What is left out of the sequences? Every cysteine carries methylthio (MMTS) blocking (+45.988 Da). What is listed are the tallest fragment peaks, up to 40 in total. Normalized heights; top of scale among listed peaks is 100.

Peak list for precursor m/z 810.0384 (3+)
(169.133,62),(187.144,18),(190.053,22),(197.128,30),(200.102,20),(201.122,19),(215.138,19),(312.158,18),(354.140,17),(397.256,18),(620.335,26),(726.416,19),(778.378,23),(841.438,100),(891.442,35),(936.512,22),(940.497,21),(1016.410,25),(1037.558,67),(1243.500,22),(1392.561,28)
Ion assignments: 841.44 [y7]; 1037.56 [y9]; 169.13 [int PV-CO]; 197.13 [int PV]; 1016.41 [b7]; 190.05 [b1]; 940.50 [y8]; 726.42 [y6]; 201.12 [int LS]; 397.26 [y3]; 354.14 [b3-CH4SO]
Best match: (ac)-M(ox)NNWQHFFNNPVDLSEHLK
Reliability: 90%
Alternative assignments: none close
PTMs: acetylation on the N-terminus and oxidation on M1
Formula: C109H154N30O32S
Theoretical neutral mass: 2427.1066 Da
Mass error: -5.4 ppm
Share of listed intensity explained: 63%
Backbone bonds with an ion: 7 of 18
Protein match: PAN2-PAN3 deadenylation complex catalytic subunit PAN2 (PAN2, P53010)
Residues: 1-19
Species: Saccharomyces cerevisiae
Precursor neutral mass: 2427.093 Da
Residues whose order the peaks leave open: N2-F7, F8-N10, L14-E16, H17-K19

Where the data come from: In terms of species, the sample is from Saccharomyces cerevisiae. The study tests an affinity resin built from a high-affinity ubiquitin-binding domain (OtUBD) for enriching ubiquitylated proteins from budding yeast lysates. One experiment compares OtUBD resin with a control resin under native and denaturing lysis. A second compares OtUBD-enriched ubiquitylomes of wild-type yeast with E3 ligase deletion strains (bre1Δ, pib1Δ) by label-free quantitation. Sample conditions: material: whole cell lysate, affinity pulldown eluate; medium: YPD; time: mid-exponential phase. For digestion, trypsin was used. Data acquired on Q Exactive.